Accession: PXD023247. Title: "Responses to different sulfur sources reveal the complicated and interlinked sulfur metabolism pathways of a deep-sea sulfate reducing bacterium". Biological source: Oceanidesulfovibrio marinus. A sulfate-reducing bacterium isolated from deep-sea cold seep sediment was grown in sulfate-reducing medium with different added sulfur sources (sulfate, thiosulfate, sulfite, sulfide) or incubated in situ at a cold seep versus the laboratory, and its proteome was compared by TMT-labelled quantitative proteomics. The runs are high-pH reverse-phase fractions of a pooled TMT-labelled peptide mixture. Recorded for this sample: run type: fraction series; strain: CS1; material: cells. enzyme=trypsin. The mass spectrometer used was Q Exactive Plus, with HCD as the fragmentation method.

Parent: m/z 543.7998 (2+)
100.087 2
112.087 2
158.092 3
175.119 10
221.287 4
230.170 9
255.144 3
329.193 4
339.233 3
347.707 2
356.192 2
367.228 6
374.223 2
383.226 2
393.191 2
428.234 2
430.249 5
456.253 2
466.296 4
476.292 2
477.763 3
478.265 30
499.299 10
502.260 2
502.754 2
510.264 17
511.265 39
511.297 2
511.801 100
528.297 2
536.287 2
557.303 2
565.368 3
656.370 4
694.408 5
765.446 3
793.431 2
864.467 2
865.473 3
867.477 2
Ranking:
#1 [+229.1629]-HVVEAM[+15.9949]R: probable
Modifications: a TMT 6/10/11-plex tag on the N-terminus and oxidation on M6 | Monoisotopic mass: 1085.5855 Da | Mass error: -0.4 ppm | Matched intensity: 54% | Backbone bonds with an ion: 6 of 6 | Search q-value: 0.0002 | Protein match: Phosphoglucosamine mutase (glmM, A0ABX6NFN6) | Residues: 314-320 | Species: Oceanidesulfovibrio marinus | Order not fixed by the main ion series: none
Peak labels: 112.09: immonium R-NH3 | 158.09: y1-NH3+ | 175.12: y1+ | 230.17: tag ion | 329.19: y3-CH4SO+ | 339.23: a1+ | 347.71: b4++ | 367.23: b1+ | 374.22: b5-H2O++ | 383.23: b5++ | 393.19: y3+ | 466.30: b2+ | 511.80: p-CH4SO++ | 557.30: y5-CH4SO+ | 565.37: b3+ | 656.37: y6-CH4SO+ | 694.41: b4+ | 765.45: b5+